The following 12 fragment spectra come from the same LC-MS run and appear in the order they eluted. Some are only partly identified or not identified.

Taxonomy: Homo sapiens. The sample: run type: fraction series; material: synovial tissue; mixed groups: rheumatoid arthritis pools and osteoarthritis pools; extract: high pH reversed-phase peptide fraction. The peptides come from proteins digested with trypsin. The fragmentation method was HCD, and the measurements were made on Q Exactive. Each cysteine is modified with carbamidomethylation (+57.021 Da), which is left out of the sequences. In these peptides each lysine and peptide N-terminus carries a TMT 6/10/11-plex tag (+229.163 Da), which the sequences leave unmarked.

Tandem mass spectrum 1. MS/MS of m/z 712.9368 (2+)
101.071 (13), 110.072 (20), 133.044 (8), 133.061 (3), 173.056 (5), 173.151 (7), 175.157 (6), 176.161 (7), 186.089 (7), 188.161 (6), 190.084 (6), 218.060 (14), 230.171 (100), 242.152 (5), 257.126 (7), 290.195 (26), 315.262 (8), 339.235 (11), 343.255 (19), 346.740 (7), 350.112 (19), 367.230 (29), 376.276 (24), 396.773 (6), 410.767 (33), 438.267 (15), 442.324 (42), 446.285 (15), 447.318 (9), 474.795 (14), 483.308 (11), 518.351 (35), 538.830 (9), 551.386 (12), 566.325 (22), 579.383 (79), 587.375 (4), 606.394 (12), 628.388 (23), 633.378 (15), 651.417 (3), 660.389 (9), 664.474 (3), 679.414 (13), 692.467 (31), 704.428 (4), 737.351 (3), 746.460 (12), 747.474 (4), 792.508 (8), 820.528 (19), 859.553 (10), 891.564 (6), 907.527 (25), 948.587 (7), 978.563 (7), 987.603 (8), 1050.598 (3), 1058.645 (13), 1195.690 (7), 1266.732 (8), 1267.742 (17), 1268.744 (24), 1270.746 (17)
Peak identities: Q immonium at 101.071, H immonium at 110.072, cleaved tag at 230.171, a1 at 339.235, b1 at 367.230, y1 at 376.276, b2 at 438.267, y2 at 447.318, y3 at 518.351, b3 at 566.325, y4 at 633.378, a4 at 651.417, b4 at 679.414, parent-NH3^2+ at 704.428, y5 at 746.460, y6 at 859.553, b6 at 907.527, b7 at 978.563, y7 at 987.603, y8 at 1058.645
Rank 1: HAQLLDAAK
Chance of being right: 0.99
Molecular formula: C58[13C]8H111N15[15N]2O17; Precursor error: +2.6 ppm; Residues the ladder does not order: none

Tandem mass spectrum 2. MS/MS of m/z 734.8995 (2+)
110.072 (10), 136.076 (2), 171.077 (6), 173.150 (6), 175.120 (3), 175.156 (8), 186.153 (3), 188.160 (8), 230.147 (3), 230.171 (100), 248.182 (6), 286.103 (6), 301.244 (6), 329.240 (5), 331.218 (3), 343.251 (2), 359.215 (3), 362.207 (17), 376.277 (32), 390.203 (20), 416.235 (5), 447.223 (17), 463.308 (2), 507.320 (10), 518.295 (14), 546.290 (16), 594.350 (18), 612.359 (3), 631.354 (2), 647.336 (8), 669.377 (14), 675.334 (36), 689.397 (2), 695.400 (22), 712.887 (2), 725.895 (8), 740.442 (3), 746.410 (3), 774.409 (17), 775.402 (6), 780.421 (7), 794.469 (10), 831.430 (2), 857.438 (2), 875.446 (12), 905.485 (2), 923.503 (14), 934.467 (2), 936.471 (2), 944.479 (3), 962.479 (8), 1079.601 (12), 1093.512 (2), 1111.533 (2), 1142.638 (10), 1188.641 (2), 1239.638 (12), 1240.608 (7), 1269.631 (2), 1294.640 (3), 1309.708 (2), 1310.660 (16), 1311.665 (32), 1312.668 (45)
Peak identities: cleaved tag at 230.171, a1 at 362.207, y1 at 376.277, b1 at 390.203, b2 at 447.223, y2 at 507.320, a3 at 518.295, b3 at 546.290, y3 at 594.350, a4 at 647.336, b4 at 675.334, y4 at 695.400, parent-H2O^2+ at 725.895, a5 at 746.410, b5 at 774.409, y5 at 794.469, b6-H2O at 857.438, b6 at 875.446, y6-H2O at 905.485, y6 at 923.503, b7-H2O at 944.479, b7 at 962.479, y8 at 1079.601, b8 at 1093.512
Rank 1: CGVEVTSMK
Chance of being right: 0.99
Molecular formula: C56[13C]8H111N13[15N]2O19S2; Precursor error: +0.9 ppm; Residues the ladder does not order: none

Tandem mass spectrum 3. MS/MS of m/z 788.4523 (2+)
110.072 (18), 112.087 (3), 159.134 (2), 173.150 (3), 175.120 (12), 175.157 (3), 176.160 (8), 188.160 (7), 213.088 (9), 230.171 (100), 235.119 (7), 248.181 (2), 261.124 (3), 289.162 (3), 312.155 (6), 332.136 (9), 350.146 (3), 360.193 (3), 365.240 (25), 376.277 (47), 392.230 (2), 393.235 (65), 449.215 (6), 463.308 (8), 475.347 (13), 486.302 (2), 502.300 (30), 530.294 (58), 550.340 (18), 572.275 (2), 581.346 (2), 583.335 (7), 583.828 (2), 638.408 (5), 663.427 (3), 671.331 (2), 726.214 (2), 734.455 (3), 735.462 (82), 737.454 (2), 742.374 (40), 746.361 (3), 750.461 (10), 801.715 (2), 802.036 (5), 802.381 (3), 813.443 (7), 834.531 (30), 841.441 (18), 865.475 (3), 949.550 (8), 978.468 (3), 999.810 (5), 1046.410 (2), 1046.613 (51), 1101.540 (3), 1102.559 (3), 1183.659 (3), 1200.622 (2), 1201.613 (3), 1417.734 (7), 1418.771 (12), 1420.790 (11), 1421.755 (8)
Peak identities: H immonium at 110.072, int(PD) at 213.088, cleaved tag at 230.171, int(HP) at 235.119, int(PY) at 261.124, int(PDV) at 312.155, int(HPD) at 350.146, int(VPY) at 360.193, a1 at 365.240, y1 at 376.277, b1 at 393.235, int(HPDV) at 449.215, y2 at 475.347, a2 at 502.300, b2 at 530.294, int(PDVPY) at 572.275, y8-H2O^2+ at 583.335, y8-NH3^2+ at 583.828, y3 at 638.408, y4 at 735.462, b4 at 742.374, a5 at 813.443, y5 at 834.531, b5 at 841.441, y6 at 949.550, y7 at 1046.613, y8 at 1183.659, b8 at 1200.622
Rank 1: YHPDVPYVK
Chance of being right: 0.99
Molecular formula: C70[13C]8H116N14[15N]2O18; Precursor error: +2.4 ppm; Residues the ladder does not order: none

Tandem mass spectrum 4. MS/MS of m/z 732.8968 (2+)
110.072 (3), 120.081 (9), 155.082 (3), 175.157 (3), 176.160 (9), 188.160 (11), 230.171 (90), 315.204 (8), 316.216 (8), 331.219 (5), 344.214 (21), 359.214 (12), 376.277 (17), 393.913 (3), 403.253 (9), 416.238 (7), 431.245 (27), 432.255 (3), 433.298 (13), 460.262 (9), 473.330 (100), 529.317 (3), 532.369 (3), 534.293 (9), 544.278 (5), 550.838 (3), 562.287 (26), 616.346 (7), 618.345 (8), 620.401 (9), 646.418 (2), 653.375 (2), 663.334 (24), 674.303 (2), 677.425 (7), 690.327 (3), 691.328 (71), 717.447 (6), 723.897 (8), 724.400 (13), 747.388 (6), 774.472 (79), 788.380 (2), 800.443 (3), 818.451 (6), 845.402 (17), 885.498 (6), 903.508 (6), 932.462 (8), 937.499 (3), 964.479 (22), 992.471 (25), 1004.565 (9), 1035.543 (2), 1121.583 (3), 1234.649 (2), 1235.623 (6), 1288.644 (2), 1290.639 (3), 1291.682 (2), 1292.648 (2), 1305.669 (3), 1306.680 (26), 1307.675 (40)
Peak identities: F immonium at 120.081, int(PG) at 155.082, cleaved tag at 230.171, a1 at 316.216, b1 at 344.214, y1 at 376.277, a2 at 403.253, b2 at 431.245, y2 at 473.330, a3 at 534.293, b3-H2O at 544.278, b3 at 562.287, y3 at 620.401, a4 at 663.334, b4-NH3 at 674.303, y4 at 677.425, b4 at 691.328, parent-H2O^2+ at 723.897, parent-H2O^2+ isotope at 724.400, y5 at 774.472, b5 at 788.380, b6 at 845.402, y6-H2O at 885.498, y6 at 903.508, a7 at 964.479, b7 at 992.471, y8 at 1121.583
Rank 1: NSMEPGFPK
Chance of being right: 0.90
Molecular formula: C60[13C]8H107N13[15N]2O18S; Precursor error: -3.9 ppm; Residues the ladder does not order: none
Likely also present: ETWTANVGK, 2+, precursor 732.42. Ions: y2 at 433.298, b2 at 460.262, y3 at 532.369, y5 at 717.447, b4 at 747.388, b6 at 932.462

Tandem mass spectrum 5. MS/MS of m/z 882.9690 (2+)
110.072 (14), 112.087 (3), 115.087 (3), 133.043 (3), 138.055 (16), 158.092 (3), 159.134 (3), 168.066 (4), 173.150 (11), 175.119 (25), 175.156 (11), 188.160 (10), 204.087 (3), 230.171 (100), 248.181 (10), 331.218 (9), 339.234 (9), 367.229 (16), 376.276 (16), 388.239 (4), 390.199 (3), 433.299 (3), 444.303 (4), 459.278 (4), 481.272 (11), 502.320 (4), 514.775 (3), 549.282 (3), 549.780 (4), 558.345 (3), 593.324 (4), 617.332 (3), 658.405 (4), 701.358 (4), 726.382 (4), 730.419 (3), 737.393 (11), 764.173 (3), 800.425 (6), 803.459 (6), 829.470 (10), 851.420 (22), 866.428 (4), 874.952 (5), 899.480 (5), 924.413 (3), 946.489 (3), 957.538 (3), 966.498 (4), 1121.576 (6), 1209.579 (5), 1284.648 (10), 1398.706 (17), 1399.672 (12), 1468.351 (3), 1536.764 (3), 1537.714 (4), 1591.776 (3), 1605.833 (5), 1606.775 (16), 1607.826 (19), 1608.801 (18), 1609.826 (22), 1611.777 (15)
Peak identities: H immonium at 110.072, R-NH3 immonium at 112.087, y1-NH3 at 158.092, y1 at 175.119, cleaved tag at 230.171, a1 at 339.234, b1 at 367.229, b2 at 481.272, b7^2+ at 514.775, b8-H2O^2+ at 549.282, b8-NH3^2+ at 549.780, b4 at 701.358, y6 at 737.393, b5 at 800.425, y7 at 866.428, b6 at 899.480, y10 at 1121.576, y11 at 1284.648, y12 at 1398.706
Rank 1: HNYGVVESFTVQR
Chance of being right: 0.99
Molecular formula: C76[13C]4H122N21[15N]O23; Precursor error: +4.3 ppm; Residues the ladder does not order: S8-Q12

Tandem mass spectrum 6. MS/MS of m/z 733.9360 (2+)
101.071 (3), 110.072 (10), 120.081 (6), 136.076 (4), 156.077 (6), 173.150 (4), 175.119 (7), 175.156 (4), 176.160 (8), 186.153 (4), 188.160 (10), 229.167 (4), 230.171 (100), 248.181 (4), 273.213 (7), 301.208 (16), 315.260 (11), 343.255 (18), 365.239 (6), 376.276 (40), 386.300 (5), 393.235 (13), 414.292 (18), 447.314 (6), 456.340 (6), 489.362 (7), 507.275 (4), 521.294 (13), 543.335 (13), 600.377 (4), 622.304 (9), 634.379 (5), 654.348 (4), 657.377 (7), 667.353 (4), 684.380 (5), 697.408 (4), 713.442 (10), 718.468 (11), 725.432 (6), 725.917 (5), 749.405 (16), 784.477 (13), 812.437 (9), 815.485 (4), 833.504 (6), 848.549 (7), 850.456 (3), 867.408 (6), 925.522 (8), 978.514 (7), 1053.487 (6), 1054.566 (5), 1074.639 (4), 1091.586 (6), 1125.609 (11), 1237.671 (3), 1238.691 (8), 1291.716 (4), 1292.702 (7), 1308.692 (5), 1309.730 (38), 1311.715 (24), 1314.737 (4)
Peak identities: Q immonium at 101.071, Y immonium at 136.076, cleaved tag at 230.171, a1 at 365.239, y1 at 376.276, b1 at 393.235, y2 at 489.362, b2 at 521.294, b3 at 634.379, y4 at 718.468, b4 at 749.405, y5-H2O at 815.485, y5 at 833.504, b5 at 850.456, b6 at 978.514, y7 at 1074.639
Rank 1: YQLDTQLK
Chance of being right: 0.99
Molecular formula: C61[13C]8H113N13[15N]2O19; Precursor error: +1.9 ppm; Residues the ladder does not order: none

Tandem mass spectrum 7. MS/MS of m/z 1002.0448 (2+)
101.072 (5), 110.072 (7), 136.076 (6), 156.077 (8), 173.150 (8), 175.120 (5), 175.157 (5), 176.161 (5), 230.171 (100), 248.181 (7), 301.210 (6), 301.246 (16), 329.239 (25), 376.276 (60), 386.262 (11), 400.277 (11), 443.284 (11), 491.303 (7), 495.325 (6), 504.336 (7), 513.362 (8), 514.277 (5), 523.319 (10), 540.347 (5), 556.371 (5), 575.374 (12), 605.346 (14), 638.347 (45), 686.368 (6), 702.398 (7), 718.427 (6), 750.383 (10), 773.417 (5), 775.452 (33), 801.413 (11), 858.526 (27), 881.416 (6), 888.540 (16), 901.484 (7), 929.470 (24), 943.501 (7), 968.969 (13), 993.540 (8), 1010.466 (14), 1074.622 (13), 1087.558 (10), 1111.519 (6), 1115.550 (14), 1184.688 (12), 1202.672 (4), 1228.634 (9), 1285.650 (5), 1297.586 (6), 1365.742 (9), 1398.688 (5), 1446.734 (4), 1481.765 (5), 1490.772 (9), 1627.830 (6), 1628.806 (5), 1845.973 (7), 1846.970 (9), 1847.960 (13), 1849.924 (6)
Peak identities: Q immonium at 101.072, H immonium at 110.072, Y immonium at 136.076, cleaved tag at 230.171, a1 at 301.246, b1 at 329.239, y1 at 376.276, b2 at 386.262, y2 at 491.303, a3 at 495.325, b3 at 523.319, y3 at 605.346, b4 at 638.347, y4 at 718.427, a5 at 773.417, y5 at 775.452, b5 at 801.413, y6 at 888.540, b6 at 929.470, parent-NH3^2+ at 993.540, y7 at 1074.622, a7 at 1087.558, b7 at 1115.550, y8 at 1202.672, b8 at 1228.634, b9 at 1285.650, y9 at 1365.742, b12 at 1627.830
Rank 1: VGHDYQWIGLNDK
Chance of being right: 0.99
Molecular formula: C86[13C]8H141N21[15N]2O25; Precursor error: +3.6 ppm; Residues the ladder does not order: none

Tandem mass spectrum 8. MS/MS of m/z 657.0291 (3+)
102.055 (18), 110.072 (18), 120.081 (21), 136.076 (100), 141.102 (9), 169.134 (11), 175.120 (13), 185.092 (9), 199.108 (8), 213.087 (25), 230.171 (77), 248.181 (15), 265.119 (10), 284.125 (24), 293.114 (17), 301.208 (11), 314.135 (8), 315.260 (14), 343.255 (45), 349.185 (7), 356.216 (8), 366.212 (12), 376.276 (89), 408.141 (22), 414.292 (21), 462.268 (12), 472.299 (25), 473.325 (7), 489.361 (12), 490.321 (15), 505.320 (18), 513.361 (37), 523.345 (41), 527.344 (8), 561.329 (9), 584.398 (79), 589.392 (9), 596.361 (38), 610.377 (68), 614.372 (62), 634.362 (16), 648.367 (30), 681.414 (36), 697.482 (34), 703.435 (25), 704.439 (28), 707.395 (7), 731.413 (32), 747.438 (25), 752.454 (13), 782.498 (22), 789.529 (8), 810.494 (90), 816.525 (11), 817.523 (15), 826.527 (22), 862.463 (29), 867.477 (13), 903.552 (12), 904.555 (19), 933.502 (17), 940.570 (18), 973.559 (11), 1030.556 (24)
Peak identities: E immonium at 102.055, F immonium at 120.081, Y immonium at 136.076, int(PS) at 185.092, cleaved tag at 230.171, int(YE-CO) at 265.119, int(YE) at 293.114, a1 at 315.260, b1 at 343.255, y1 at 376.276, int(YED) at 408.141, y2 at 523.345, b3 at 527.344, b4-H2O at 596.361, y3 at 610.377, b4 at 614.372, y4 at 681.414, y5 at 752.454, a6 at 782.498, b6 at 810.494, y6 at 867.477, b7 at 973.559
Rank 1: LPSSPVYEDAASFK
Chance of being right: 0.99
Molecular formula: C85[13C]8H143N17[15N]2O27; Precursor error: +2.3 ppm; Residues the ladder does not order: P2-S3, P5-V6
Likely also present: AIVAIENPADVSVISSR, 3+, precursor 657.38. Ions: y1 at 175.120, y3 at 349.185, b2 at 414.292, y4 at 462.268, b3 at 513.361, b4 at 584.398, y6 at 648.367, b5 at 697.482, y7 at 747.438, b6 at 826.527, y8 at 862.463, y9 at 933.502, b7 at 940.570, y10 at 1030.556

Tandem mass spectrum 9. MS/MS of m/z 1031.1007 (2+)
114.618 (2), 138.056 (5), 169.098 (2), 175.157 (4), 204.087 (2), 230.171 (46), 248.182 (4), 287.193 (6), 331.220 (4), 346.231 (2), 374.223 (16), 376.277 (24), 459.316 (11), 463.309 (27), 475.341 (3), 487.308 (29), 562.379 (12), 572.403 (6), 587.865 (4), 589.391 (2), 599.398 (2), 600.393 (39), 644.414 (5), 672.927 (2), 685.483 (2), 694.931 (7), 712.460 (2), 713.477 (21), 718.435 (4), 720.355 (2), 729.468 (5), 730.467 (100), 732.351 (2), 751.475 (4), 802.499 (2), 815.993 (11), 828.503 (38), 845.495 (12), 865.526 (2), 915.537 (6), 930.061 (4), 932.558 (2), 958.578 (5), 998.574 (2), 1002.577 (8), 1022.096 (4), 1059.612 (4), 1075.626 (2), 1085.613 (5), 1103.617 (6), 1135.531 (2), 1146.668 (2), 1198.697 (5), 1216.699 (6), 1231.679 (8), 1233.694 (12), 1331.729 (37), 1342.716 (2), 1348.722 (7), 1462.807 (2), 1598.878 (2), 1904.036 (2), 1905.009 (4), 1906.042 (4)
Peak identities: int(PA) at 169.098, cleaved tag at 230.171, b1 at 287.193, a2 at 346.231, b2 at 374.223, y1 at 376.277, a3 at 459.316, y2 at 463.309, b3 at 487.308, y3 at 562.379, b4 at 600.393, a5 at 685.483, y5-H2O at 712.460, b5 at 713.477, y5 at 730.467, b6 at 828.503, y6 at 845.495, b7 at 915.537, y7 at 958.578, b8 at 1002.577, parent-H2O^2+ at 1022.096, a9 at 1075.626, b9-H2O at 1085.613, b9 at 1103.617, y9 at 1146.668, b10-H2O at 1198.697, b10 at 1216.699, y10 at 1233.694, b11 at 1331.729, y11 at 1348.722, b14 at 1598.878
Rank 1: GSLLIDSSTIDPAVSK
Chance of being right: 0.99
Molecular formula: C85[13C]8H159N19[15N]2O30; Precursor error: +4.7 ppm; Residues the ladder does not order: P12-A13

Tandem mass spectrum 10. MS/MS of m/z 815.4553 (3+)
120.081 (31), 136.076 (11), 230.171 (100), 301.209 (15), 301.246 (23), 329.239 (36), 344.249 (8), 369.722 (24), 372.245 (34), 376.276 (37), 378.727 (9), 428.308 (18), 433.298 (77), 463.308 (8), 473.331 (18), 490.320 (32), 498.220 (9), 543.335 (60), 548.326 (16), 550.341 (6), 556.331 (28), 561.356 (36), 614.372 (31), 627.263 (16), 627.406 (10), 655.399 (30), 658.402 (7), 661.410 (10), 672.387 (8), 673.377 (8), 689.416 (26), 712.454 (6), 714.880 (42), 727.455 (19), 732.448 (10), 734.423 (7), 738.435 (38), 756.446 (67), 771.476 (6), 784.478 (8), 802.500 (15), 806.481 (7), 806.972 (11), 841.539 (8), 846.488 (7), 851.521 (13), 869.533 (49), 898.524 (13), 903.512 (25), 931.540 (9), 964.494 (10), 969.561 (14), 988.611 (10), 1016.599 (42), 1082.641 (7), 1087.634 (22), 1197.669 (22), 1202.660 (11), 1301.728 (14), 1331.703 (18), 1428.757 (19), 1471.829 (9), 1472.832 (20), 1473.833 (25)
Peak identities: F immonium at 120.081, cleaved tag at 230.171, b1 at 301.209, a2 at 344.249, b2 at 372.245, y1 at 376.276, y2 at 490.320, int(PPSSE) at 498.220, b4 at 556.331, y3 at 561.356, int(PPSSEE) at 627.263, a5 at 627.406, b5 at 655.399, y4-NH3 at 672.387, y4 at 689.416, y11^2+ at 714.880, b6-H2O at 738.435, b6 at 756.446, y5 at 802.500, a7 at 841.539, b7-H2O at 851.521, b7 at 869.533, y6 at 931.540, a8 at 988.611, b8 at 1016.599, y10 at 1331.703, y11 at 1428.757
Rank 1: AAPSVTLFPPSSEELQANK
Chance of being right: 0.99
Molecular formula: C104[13C]8H180N24[15N]2O34; Precursor error: +3.1 ppm; Residues the ladder does not order: P3-S4, P10-E13

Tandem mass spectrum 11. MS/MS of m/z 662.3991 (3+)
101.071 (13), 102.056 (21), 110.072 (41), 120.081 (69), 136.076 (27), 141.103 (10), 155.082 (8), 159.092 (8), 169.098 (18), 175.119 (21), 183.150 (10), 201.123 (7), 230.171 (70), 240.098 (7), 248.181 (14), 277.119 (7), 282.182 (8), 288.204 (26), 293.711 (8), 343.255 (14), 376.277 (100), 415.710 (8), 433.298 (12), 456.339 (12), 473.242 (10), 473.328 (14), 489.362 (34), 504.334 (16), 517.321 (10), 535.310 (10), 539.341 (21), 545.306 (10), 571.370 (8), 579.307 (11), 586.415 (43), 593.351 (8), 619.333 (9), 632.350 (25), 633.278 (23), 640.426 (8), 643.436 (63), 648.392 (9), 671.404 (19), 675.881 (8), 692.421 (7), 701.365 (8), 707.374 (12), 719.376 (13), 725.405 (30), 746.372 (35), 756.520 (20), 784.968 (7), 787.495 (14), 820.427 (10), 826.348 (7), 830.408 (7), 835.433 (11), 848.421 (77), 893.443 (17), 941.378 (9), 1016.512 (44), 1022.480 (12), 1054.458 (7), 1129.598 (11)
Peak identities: E immonium at 102.056, H immonium at 110.072, cleaved tag at 230.171, y1 at 376.277, a3 at 517.321, b3 at 545.306, b4 at 632.350, b5-H2O at 701.365, b5 at 719.376, a6 at 820.427, b6-H2O at 830.408, b6 at 848.421
Rank 1: DLSSSEPVHAKK
Chance of being right: 0.65
Likely also present: YWQQVIDMNDYQR, 3+, precursor 663.32. Ions: y1 at 175.119, b3 at 707.374, y6 at 826.348, b4 at 835.433, y7 at 941.378, y8 at 1054.458

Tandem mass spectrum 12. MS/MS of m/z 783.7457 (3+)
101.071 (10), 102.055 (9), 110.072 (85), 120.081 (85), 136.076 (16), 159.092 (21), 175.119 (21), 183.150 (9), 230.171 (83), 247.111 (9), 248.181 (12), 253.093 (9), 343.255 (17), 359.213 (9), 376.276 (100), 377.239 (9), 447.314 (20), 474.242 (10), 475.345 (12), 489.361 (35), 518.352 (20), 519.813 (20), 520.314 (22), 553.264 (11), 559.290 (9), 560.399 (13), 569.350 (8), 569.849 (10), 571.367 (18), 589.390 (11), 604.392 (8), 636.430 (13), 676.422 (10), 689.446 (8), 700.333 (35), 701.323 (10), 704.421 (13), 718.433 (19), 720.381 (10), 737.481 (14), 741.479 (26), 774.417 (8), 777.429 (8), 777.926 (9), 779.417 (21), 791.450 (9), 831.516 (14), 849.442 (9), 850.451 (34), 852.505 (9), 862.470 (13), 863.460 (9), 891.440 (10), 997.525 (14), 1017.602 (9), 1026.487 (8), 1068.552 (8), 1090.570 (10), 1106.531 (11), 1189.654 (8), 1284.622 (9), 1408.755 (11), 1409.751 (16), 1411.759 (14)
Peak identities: Q immonium at 101.071, E immonium at 102.055, F immonium at 120.081, Y immonium at 136.076, cleaved tag at 230.171, y1 at 376.276, y2 at 489.361, b2 at 553.264, y3 at 560.399, y4 at 689.446, b3 at 700.333, y5 at 852.505, b6 at 1026.487
Rank 1: CYFPQTITQEYEAIK
Chance of being right: 0.99
Molecular formula: C102[13C]8H167N21[15N]2O31S; Precursor error: +1.0 ppm; Residues the ladder does not order: C1-Y2, P4-T6, I7-E10